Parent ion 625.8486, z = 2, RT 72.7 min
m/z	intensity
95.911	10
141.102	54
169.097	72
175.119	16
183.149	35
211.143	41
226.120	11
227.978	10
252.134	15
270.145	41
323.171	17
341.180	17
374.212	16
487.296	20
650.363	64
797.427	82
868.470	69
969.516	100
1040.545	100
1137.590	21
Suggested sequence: IPATAFYIAQR
Estimated probability: 0.99
Also possible: none
Formula: C59H91N15O15; Calculated monoisotopic mass: 1249.6819 Da; Share of listed intensity explained: 94%; Backbone bonds with an ion: 9 of 10
Annotation:
175.119,y1
374.212,y3
487.296,y4
650.363,y5
797.427,y6
868.470,y7
969.516,y8
1040.545,y9
1137.590,y10
211.143,b2
183.149,a2
141.102,int PA-28
169.097,int PA
252.134,int PAT-18
270.145,int PAT
341.180,int PATA

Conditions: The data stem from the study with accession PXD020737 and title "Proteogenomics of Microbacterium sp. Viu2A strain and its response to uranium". The origin of the sample is Microbacterium sp. Sample details: strain: Viu2A. Enzymatic digestion was performed using trypsin. MS used: Q Exactive HF.